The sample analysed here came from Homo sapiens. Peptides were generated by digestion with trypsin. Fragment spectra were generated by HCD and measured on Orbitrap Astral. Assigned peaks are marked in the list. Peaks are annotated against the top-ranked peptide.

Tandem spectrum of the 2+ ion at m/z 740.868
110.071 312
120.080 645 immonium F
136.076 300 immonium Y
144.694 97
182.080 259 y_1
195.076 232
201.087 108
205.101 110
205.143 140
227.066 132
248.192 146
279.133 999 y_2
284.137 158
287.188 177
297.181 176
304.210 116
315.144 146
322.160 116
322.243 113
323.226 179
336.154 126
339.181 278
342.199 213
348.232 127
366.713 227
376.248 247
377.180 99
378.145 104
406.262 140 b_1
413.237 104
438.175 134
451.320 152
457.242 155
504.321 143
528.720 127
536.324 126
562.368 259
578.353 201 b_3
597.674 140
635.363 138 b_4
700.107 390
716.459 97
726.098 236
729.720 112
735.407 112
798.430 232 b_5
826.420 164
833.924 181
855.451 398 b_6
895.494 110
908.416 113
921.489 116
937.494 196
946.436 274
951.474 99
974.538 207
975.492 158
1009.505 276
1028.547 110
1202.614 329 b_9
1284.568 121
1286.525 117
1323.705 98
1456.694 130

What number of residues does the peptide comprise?
The peptide is 11 residues long.

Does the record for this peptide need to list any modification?
Yes. What should be reported: a TMTpro tag on the N-terminus.

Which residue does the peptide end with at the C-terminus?
Tyrosine [Y].

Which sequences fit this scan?
[+304.2071]-TATGYGFAEPY, 99%

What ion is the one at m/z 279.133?
m/z 279.133 represents y_2, namely the last 2 residues (PY), charge 1+.

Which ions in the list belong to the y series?
y1 and y2.

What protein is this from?
Phosphatidylinositol 3-kinase regulatory subunit alpha (PIK3R1, P27986), residues 675 to 685.

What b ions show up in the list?
b1, b3, b4, b5, b6 and b9.